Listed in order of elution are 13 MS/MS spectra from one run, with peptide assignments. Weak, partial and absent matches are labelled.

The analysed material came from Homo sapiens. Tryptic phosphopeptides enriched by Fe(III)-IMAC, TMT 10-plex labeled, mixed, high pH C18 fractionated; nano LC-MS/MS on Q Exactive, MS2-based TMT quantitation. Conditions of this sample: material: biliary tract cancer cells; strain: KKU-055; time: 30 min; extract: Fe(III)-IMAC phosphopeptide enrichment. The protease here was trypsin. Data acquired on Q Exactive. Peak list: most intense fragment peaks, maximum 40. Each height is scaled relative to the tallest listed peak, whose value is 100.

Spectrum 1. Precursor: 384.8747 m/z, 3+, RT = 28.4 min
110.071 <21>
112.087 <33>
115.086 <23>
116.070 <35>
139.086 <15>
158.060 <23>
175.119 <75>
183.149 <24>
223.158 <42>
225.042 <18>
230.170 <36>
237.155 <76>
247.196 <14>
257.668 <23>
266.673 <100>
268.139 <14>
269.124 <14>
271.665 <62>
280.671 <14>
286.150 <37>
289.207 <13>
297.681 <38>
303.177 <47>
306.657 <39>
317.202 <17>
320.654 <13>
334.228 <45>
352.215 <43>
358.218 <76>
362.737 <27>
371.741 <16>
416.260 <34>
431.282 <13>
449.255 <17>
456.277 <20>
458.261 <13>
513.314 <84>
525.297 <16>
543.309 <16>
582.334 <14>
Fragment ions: 175.119 = y1; 303.177 = y2; 416.260 = y3; 513.314 = y4; 317.202 = b1; 237.155 = b2²⁺; 320.654 = b3²⁺; 286.150 = y2-NH3; 582.334 = y5-H3PO4; 456.277 = b2-NH3; 271.665 = b3-H3PO4²⁺; 289.207 = a1; 352.215 = precursor-H3PO4³⁺; 112.087 = immonium R-NH3; 230.170 = cleaved tag
ID: [+229.1629]-SRS[+79.9663]PIQR, about even, 50% / [+229.1629]-SRS[+79.9663]PLQR, about even, 50%
Leucine and isoleucine cannot be told apart here.
Precursor neutral mass: 1151.602 Da

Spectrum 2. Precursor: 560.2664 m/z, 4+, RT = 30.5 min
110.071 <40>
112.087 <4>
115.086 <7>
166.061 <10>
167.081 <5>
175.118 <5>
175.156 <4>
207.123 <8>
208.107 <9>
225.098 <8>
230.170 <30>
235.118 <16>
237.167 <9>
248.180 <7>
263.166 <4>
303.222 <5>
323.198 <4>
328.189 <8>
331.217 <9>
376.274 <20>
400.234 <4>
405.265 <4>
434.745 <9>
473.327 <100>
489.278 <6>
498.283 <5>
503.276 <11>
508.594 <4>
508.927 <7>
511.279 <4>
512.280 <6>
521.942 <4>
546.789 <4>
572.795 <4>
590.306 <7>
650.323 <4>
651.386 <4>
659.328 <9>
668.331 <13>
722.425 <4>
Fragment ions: 376.274 = y1; 473.327 = y2; 237.167 = y2²⁺; 331.217 = b1; 400.234 = b5²⁺; 434.745 = b6-H3PO4²⁺; 503.276 = b7-H3PO4²⁺; 546.789 = b8-H3PO4²⁺; 590.306 = b9-H3PO4²⁺; 303.222 = a1; 207.123 = int. PH-CO; 225.098 = int. HS; 235.118 = int. PH; 110.071 = immonium H; 112.087 = immonium R-NH3; 230.170 = cleaved tag
ID: [+229.1629]-TPSRQS[+79.9663]HSSSS[+79.9663]PHPK[+229.1629], about even, 55% / [+229.1629]-TPSRQS[+79.9663]HSSS[+79.9663]SPHPK[+229.1629], less likely, 15% / [+229.1629]-TPS[+79.9663]RQSHSSSS[+79.9663]PHPK[+229.1629], less likely, 10% / [+229.1629]-TPSRQSHS[+79.9663]SSS[+79.9663]PHPK[+229.1629], less likely, 5%
Too few site-determining ions to place the modification firmly.
Source protein: Serine/arginine repetitive matrix protein 2 (SRRM2, Q9UQ35)
Precursor neutral mass: 2237.036 Da

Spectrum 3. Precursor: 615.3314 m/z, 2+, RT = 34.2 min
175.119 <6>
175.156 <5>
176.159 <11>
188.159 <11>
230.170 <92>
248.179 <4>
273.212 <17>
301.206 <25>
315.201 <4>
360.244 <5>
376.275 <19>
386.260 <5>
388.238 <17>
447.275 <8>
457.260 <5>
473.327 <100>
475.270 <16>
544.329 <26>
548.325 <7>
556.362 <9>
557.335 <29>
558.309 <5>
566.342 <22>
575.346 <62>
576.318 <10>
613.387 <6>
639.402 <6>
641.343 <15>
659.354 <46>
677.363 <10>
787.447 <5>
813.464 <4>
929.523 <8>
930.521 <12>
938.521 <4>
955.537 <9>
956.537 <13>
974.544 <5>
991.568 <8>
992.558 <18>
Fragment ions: 376.275 = y1; 473.327 = y2; 301.206 = b1; 388.238 = b2; 475.270 = b3; 576.318 = b4; 556.362 = y3-H3PO4; 457.260 = b3-H2O; 558.309 = b4-H2O; 659.354 = b5-H3PO4; 273.212 = a1; 360.244 = a2; 447.275 = a3; 548.325 = a4; 566.342 = precursor-H3PO4²⁺; 230.170 = cleaved tag
ID: [+229.1629]-ASSTT[+79.9663]PK[+229.1629], almost certain, 99%
Source protein: THO complex subunit 2 (THOC2, Q8NI27)
Precursor neutral mass: 1228.648 Da
Residues the ladder does not order: none

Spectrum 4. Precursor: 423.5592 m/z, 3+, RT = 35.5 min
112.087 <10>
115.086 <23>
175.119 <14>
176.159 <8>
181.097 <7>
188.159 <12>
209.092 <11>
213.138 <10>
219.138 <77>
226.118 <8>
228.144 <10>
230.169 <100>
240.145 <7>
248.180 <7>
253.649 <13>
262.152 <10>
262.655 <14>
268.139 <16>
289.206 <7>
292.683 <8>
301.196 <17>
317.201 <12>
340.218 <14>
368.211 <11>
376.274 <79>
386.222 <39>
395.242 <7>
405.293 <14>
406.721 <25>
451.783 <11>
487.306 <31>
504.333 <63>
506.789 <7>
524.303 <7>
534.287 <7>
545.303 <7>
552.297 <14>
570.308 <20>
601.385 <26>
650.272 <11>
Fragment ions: 376.274 = y1; 504.333 = y2; 601.385 = y3; 301.196 = y3²⁺; 317.201 = b1; 487.306 = y2-NH3; 292.683 = y3-NH3²⁺; 386.222 = b2-H3PO4; 570.308 = b4-H3PO4; 650.272 = b4-H2O; 289.206 = a1; 230.169 = cleaved tag
ID: [+229.1629]-SS[+79.9663]PSPQK[+229.1629], highly likely, 85%
Precursor neutral mass: 1267.656 Da
Residues the ladder does not order: S2-S4

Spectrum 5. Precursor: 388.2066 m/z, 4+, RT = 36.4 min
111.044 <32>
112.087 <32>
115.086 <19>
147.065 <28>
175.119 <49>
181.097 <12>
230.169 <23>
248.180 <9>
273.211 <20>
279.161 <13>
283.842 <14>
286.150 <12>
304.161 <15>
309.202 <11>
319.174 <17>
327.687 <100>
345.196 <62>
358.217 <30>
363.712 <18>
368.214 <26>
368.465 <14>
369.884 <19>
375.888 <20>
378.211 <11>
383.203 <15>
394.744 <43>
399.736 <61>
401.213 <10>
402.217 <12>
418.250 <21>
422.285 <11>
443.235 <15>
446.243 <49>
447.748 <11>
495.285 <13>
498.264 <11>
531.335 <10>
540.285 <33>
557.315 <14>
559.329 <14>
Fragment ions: 175.119 = y1; 304.161 = y2; 557.315 = y4; 279.161 = y4²⁺; 327.687 = y5²⁺; 345.196 = b1; 446.243 = b2; 559.329 = b3; 358.217 = b4²⁺; 286.150 = y2-H2O; 443.235 = y3-NH3; 540.285 = y4-NH3; 319.174 = y5-NH3²⁺; 399.736 = b5-H3PO4²⁺; 418.250 = a2; 531.335 = a3; 363.712 = precursor-H3PO4⁴⁺; 383.203 = int. PRE; 112.087 = immonium R-NH3; 230.169 = cleaved tag
ID: [+229.1629]-DTLRT[+79.9663]PPRER, almost certain, 99%
Source protein: Serine/arginine repetitive matrix protein 2 (SRRM2, Q9UQ35)
Precursor neutral mass: 1548.797 Da
Residues the ladder does not order: P7-R8

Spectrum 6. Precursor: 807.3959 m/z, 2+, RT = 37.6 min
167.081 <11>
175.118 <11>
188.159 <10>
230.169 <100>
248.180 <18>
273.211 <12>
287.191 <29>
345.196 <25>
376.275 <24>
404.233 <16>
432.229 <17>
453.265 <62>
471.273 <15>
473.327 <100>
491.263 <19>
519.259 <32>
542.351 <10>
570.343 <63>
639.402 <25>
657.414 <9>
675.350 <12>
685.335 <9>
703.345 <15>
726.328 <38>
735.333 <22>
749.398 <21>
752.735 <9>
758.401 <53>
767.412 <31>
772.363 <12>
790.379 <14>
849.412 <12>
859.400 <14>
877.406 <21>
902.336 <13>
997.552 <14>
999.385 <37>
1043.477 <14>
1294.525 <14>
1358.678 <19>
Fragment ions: 376.275 = y1; 473.327 = y2; 345.196 = b1; 432.229 = b2; 519.259 = b3; 703.345 = b5; 790.379 = b6; 877.406 = b7; 542.351 = y3-H3PO4; 639.402 = y4-H3PO4; 997.552 = y8-H3PO4; 685.335 = b5-H2O; 772.363 = b6-H2O; 859.400 = b7-H2O; 1043.477 = b9-H3PO4; 404.233 = a2; 491.263 = a3; 675.350 = a5; 849.412 = a7; 758.401 = precursor-H3PO4²⁺; 230.169 = cleaved tag
ID: [+229.1629]-DSSPSSSPS[+79.9663]PK[+229.1629], highly likely, 95%
Source protein: Rab11 family-interacting protein 1 (RAB11FIP1, Q6WKZ4)
Precursor neutral mass: 1612.777 Da
Residues the ladder does not order: P4-S5, P8-S9

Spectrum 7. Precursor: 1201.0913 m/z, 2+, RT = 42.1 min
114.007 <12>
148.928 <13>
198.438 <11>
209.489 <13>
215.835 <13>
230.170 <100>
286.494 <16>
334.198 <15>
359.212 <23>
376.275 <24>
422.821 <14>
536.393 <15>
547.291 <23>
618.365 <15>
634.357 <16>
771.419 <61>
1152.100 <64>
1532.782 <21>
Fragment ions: 376.275 = y1; 634.357 = y3; 771.419 = y4; 359.212 = b1; 547.291 = b3; 1532.782 = b10-H3PO4; 1152.100 = precursor-H3PO4²⁺; 230.170 = cleaved tag
ID: [+229.1629]-ETSVS[+79.9663]K[+229.1629]EDTDHEEK[+229.1629], about even, 55% / [+229.1629]-ETSVSK[+229.1629]EDT[+79.9663]DHEEK[+229.1629], less likely, 25%
Too few site-determining ions to place the modification firmly.
Precursor neutral mass: 2400.168 Da

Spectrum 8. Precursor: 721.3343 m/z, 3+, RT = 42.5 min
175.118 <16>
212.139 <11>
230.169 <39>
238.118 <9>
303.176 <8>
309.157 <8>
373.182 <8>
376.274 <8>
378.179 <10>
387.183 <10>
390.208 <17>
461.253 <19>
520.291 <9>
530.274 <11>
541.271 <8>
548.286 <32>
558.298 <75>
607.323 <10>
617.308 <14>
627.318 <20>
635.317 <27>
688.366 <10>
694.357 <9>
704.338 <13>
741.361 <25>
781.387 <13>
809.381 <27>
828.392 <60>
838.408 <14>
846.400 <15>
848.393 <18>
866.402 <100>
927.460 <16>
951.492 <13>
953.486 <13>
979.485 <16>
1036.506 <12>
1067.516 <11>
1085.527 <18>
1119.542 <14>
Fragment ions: 175.118 = y1; 303.176 = y2; 390.208 = y3; 558.298 = y5; 461.253 = b3; 548.286 = b4; 635.317 = b5; 809.381 = b7; 866.402 = b8; 979.485 = b9; 1036.506 = b10; 373.182 = y3-NH3; 541.271 = y5-NH3; 627.318 = y6-H3PO4; 741.361 = y7-H3PO4; 828.392 = y8-H3PO4; 927.460 = y9-H3PO4; 1085.527 = y11-H3PO4; 530.274 = b4-H2O; 617.308 = b5-H2O; 704.338 = b6-H2O; 848.393 = b8-H2O; 1119.542 = b11-H2O; 520.291 = a4; 607.323 = a5; 781.387 = a7; 838.408 = a8; 951.492 = a9; 230.169 = cleaved tag
ID: [+229.1629]-SSGSSSSGLGTVSNS[+79.9663]PASQR, almost certain, 99%
Source protein: Histone lysine demethylase PHF8 (PHF8, Q9UPP1)
Precursor neutral mass: 2160.981 Da
Residues the ladder does not order: S1-G3, T11-S15, P16-A17

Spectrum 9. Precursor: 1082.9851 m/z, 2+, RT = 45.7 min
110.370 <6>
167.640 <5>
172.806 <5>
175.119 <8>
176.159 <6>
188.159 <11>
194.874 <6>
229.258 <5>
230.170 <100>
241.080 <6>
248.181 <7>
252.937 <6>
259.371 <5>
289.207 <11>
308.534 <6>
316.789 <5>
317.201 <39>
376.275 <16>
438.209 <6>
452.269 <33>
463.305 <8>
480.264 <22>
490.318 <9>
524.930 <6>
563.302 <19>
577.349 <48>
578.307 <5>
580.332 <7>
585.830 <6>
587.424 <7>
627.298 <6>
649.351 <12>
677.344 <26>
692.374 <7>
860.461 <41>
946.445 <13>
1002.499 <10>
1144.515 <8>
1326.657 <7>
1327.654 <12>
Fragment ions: 376.275 = y1; 490.318 = y2; 577.349 = y3; 692.374 = y4; 860.461 = y6; 317.201 = b1; 480.264 = b2; 627.298 = b3; 563.302 = b3-CH4SO; 677.344 = b4-CH4SO; 946.445 = b7-CH4SO; 289.207 = a1; 452.269 = a2; 230.170 = cleaved tag
ID: [+229.1629]-SYM[+15.9949]NPGDQS[+79.9663]PADSNK[+229.1629], almost certain, 99%
Source protein: Transcription factor AP-2 gamma (TFAP2C, Q92754)
Precursor neutral mass: 2163.956 Da
Residues the ladder does not order: N4-S9, P10-A11

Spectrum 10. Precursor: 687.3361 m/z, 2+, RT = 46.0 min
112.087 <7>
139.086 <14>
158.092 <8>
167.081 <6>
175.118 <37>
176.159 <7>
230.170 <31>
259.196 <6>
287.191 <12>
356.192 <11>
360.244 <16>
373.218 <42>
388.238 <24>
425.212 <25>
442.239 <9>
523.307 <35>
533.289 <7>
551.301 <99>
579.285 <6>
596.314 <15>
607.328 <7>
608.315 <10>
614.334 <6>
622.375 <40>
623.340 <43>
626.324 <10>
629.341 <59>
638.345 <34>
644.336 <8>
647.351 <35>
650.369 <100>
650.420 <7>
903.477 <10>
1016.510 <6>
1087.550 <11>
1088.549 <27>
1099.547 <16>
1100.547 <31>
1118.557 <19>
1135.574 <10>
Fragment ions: 175.118 = y1; 373.218 = y3; 287.191 = b1; 388.238 = b2; 551.301 = b3; 650.369 = b4; 158.092 = y1-NH3; 356.192 = y3-NH3; 442.239 = y4-H3PO4; 626.324 = y6-H3PO4; 533.289 = b3-H2O; 903.477 = b7-H3PO4; 259.196 = a1; 360.244 = a2; 523.307 = a3; 622.375 = a4; 638.345 = precursor-H3PO4²⁺; 112.087 = immonium R-NH3; 230.170 = cleaved tag
ID: [+229.1629]-GTYVPSS[+79.9663]PTR, highly likely, 95% / [+229.1629]-GTYVPS[+79.9663]SPTR, less likely, 5%
Too few site-determining ions to place the modification firmly.
Source protein: WD repeat domain phosphoinositide-interacting protein 2 (WIPI2, Q9Y4P8)
Precursor neutral mass: 1372.658 Da
Residues the ladder does not order: P5-S7, P8-T9

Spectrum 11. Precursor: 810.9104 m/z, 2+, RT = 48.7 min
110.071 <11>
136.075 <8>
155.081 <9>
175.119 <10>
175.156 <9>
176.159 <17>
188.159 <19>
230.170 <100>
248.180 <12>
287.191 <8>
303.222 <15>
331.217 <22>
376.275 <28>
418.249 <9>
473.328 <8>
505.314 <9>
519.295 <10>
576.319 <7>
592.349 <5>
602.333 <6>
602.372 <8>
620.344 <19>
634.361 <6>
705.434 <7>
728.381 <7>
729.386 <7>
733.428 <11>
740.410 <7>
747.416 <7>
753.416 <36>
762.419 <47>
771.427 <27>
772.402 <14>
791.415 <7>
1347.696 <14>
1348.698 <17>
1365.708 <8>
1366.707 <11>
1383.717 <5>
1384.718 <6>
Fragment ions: 376.275 = y1; 505.314 = y2; 634.361 = y3; 331.217 = b1; 418.249 = b2; 519.295 = b3; 620.344 = b4; 733.428 = b5; 602.333 = b4-H2O; 303.222 = a1; 592.349 = a4; 705.434 = a5; 230.170 = cleaved tag
ID: [+229.1629]-TSTTLSS[+79.9663]EEK[+229.1629], about even, 50% / [+229.1629]-TSTTLS[+79.9663]SEEK[+229.1629], about even, 45%
Too few site-determining ions to place the modification firmly.
Source protein: Histone-lysine N-methyltransferase NSD2 (NSD2, O96028)
Precursor neutral mass: 1619.806 Da

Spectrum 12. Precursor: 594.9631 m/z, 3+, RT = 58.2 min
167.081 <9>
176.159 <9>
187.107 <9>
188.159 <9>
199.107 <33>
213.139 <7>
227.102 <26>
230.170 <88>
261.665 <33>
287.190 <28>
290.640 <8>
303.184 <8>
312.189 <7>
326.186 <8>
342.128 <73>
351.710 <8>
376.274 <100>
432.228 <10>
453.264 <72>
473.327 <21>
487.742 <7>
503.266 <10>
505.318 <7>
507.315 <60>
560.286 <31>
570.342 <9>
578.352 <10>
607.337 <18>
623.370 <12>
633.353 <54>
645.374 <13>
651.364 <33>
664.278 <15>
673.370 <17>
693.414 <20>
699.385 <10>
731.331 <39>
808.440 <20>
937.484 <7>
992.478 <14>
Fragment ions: 376.274 = y1; 507.315 = y2; 693.414 = y4; 808.440 = y5; 937.484 = y6; 287.190 = b1; 453.264 = b3-H3PO4; 651.364 = b5-H3PO4; 731.331 = b5-H2O; 992.478 = b8-H3PO4; 187.107 = int. VS; 199.107 = int. PT; 227.102 = int. PE; 342.128 = int. PED; 230.170 = cleaved tag
ID: [+229.1629]-GPS[+79.9663]PTPEDVSMK[+229.1629], almost certain, 98%
Source protein: G2/mitotic-specific cyclin-B2 (CCNB2, O95067)
Precursor neutral mass: 1781.867 Da
Residues the ladder does not order: P2-P6, V9-S10

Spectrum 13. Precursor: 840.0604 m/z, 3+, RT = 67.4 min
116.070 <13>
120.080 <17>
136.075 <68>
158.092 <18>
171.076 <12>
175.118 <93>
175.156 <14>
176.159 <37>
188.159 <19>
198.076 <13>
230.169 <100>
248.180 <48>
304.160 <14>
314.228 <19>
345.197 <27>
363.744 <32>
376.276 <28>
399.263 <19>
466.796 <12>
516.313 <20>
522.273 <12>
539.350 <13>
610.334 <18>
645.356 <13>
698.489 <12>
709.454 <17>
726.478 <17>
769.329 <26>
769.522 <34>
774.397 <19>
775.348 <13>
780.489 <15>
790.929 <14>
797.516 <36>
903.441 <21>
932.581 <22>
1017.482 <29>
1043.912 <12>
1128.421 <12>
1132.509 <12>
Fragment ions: 175.118 = y1; 304.160 = y2; 516.313 = y4; 645.356 = y5; 774.397 = y6; 903.441 = y7; 1017.482 = y8; 1132.509 = y9; 726.478 = b5; 363.744 = b5²⁺; 797.516 = b6; 399.263 = b6²⁺; 610.334 = b10²⁺; 158.092 = y1-NH3; 539.350 = b3-NH3; 709.454 = b5-NH3; 780.489 = b6-NH3; 698.489 = a5; 769.522 = a6; 136.075 = immonium Y; 230.169 = cleaved tag
ID: [+229.1629]-RGLVAAYSGDS[+79.9663]DNEEELVER, highly likely, 95%
Source protein: RNA-binding protein 5 (RBM5, P52756)
Precursor neutral mass: 2517.159 Da
Residues the ladder does not order: R1-A5, Y7-D10, L17-V18